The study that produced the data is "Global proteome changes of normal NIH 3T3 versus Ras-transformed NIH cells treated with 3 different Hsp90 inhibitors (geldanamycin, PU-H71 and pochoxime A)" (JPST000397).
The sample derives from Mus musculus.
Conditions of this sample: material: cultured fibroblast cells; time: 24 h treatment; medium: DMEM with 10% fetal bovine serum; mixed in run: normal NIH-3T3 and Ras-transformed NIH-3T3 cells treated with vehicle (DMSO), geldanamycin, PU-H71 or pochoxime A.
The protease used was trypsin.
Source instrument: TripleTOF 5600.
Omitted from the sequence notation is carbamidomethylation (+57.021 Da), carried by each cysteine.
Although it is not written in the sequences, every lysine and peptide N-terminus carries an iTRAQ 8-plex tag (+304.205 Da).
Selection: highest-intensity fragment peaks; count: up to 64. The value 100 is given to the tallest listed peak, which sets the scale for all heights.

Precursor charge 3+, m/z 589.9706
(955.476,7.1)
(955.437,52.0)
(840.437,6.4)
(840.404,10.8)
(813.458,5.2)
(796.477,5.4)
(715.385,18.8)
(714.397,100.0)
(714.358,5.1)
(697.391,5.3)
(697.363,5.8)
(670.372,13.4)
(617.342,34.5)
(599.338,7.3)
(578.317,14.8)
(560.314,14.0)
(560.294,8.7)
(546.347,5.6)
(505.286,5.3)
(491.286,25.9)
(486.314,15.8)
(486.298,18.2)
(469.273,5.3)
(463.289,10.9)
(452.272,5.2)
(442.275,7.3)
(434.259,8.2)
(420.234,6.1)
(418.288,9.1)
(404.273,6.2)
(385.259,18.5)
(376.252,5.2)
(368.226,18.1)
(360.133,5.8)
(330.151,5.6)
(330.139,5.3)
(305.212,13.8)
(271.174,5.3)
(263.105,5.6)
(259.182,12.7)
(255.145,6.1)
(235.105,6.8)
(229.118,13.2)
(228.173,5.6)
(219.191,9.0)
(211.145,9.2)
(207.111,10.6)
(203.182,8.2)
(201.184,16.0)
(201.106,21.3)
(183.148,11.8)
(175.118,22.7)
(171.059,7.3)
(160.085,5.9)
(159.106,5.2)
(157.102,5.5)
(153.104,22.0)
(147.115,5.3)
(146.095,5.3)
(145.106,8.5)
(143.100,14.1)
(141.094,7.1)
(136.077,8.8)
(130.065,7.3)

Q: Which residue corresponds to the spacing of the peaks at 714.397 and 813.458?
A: With a residue mass of 99.068, valine (V) matches the gap of 99.061.

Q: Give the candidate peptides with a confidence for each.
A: WSFDDVPMTPLR, 0.99

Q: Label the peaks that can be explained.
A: 175.118 (y1), 207.111 (internal-SF-CO), 235.105 (internal-SF), 271.174 (y2-NH3), 305.212 (intact tag), 368.226 (y3-NH3), 385.259 (y3), 463.289 (a1), 469.273 (y4-NH3), 486.298 (y4), 491.286 (b1), 560.314 (b2-H2O), 578.317 (b2), 599.338 (y5-H2O), 617.342 (y5), 697.363 (y6-NH3), 697.391 (a3), 714.397 (y6), 813.458 (y7), 840.404 (b4), 955.437 (b5)

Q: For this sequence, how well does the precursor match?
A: Theory gives m/z 589.9729; the error is then -3.9 ppm.

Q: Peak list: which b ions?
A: b1, b2, b4 and b5.

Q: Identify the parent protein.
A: BRCA2 and CDKN1A-interacting protein (Bccip, Q9CWI3), residues 282 to 293.

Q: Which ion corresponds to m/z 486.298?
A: The peak at m/z 486.298 comes from y4, that is, the last 4 residues (TPLR), charge 1+.